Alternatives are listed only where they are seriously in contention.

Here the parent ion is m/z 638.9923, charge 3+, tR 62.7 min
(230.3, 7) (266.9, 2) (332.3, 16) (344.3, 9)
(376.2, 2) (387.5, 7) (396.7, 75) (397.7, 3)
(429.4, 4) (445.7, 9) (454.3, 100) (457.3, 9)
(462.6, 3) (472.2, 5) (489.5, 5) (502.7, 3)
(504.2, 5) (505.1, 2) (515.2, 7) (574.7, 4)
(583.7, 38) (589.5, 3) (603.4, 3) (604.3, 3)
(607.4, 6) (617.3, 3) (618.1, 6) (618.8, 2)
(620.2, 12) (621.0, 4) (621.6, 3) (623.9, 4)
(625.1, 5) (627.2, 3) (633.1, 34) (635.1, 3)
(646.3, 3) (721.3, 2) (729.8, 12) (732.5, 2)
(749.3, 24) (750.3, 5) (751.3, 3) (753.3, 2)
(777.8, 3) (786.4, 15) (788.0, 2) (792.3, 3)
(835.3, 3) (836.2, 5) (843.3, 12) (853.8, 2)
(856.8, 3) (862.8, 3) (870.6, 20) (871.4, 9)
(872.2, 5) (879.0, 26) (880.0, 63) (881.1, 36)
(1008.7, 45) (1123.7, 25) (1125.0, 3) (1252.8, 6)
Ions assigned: y3++ = 332.3, y4++ = 396.7, y5++ = 454.3, y8++ = 583.7, y10++ = 729.8, y11++ = 786.4, b1 = 344.3, b2 = 457.3, b3 = 620.2, b4 = 749.3, b7 = 1008.7, b8 = 1123.7, b9 = 1252.8, b3-NH3 = 603.4, a2 = 429.4, precursor-H2O+++ = 633.1, b4 iso1 = 750.3
Assignment: [TMT6plex]-NLYESGDDEMK[TMT6plex]R (confidence 99%)
Modified residues: a TMT 6/10/11-plex tag on the N-terminus and a TMT 6/10/11-plex tag on K11 | Theoretical neutral mass: 1913.9559 Da | Matched intensity: 58% | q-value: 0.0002 | Protein: Calcyclin-binding protein (PAPYR_557, A0ABQ8UVI5) | Position in protein: 229-240 | Species: Paratrimastix pyriformis | Neutral mass: 1913.955 Da

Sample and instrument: Sample from Paratrimastix pyriformis. Recorded for this sample: material: cells; tmt channels: differential centrifugation subcellular fractions (LOPIT). Peptides were generated by digestion with trypsin. MS2 spectra: CID, acquired on Orbitrap Fusion. Expect fragment mass errors of up to 0.5 m/z.